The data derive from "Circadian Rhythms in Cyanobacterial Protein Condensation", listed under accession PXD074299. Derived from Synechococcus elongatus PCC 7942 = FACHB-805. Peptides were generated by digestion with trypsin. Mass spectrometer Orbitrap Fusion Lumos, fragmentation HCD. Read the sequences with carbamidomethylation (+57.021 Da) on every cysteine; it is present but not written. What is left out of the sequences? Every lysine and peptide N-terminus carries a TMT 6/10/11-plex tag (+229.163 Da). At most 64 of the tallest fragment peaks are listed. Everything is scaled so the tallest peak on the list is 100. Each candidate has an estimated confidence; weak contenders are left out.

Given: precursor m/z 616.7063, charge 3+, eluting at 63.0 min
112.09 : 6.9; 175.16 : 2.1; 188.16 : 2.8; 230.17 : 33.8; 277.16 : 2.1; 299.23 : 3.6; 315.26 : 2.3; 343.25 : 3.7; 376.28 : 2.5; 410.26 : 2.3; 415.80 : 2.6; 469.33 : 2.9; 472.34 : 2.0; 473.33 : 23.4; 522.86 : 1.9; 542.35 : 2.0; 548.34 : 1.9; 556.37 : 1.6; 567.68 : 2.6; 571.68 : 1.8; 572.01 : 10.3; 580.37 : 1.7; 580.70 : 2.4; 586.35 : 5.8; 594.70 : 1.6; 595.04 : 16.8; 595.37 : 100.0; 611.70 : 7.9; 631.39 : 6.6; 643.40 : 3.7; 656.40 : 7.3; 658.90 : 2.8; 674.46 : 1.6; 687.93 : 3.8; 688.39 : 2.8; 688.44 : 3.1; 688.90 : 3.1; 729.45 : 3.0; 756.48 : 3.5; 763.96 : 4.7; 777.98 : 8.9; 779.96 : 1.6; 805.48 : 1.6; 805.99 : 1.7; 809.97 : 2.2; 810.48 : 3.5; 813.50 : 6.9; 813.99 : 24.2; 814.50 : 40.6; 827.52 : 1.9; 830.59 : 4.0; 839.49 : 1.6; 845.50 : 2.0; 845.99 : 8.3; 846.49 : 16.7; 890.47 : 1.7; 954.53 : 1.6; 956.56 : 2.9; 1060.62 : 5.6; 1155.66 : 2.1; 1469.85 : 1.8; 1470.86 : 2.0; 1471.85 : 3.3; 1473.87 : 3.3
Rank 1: PM[+15.9949]LGCTIKPK
Chance of being right: 80%
Alternatives: P[+15.9949]MLGCTIKPK (prob. 10%)
Source protein: Ribulose bisphosphate carboxylase large chain (cbbL, Q31NB3); Protein positions: 165-174; Protein's organism: Synechococcus elongatus
What each peak is, assuming the first: 376.28 [y1], 473.33 [y2], 830.59 [y3], 415.80 [y3²⁺], 472.34 [y4²⁺], 522.86 [y5²⁺], 631.39 [y7²⁺], 687.93 [y8²⁺], 410.26 [b2-CH4SO], 580.37 [b4-CH4SO], 954.53 [b7-CH4SO], 299.23 [a1], 595.37 [p-CH4SO³⁺], 230.17 [intact tag], 688.44 [y8²⁺ 13C]